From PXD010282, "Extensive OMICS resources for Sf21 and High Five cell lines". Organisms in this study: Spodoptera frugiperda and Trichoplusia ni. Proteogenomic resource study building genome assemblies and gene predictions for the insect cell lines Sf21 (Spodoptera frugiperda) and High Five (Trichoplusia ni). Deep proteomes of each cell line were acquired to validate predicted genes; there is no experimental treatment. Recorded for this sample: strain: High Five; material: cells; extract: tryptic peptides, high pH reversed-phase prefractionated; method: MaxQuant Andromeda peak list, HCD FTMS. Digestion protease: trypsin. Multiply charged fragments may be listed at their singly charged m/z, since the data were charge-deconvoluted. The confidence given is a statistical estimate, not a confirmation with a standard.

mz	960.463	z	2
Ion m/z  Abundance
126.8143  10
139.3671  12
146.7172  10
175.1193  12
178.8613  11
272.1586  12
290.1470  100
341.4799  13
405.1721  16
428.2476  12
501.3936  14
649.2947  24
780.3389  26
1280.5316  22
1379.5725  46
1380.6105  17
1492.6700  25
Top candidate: GVTGLIVQQEDMPFN(+0.98)DR (0.99)
Chemical formula: C82H130N22O29S; Backbone bonds with an ion: 8 of 16
Annotated peaks: 175.1193 is y1 | 272.1586 is internal TGL | 290.1470 is y2 | 405.1721 is y3 | 428.2476 is b5 | 649.2947 is y5 | 780.3389 is y6 | 1280.5316 is y10 | 1379.5725 is y11 | 1492.6700 is y12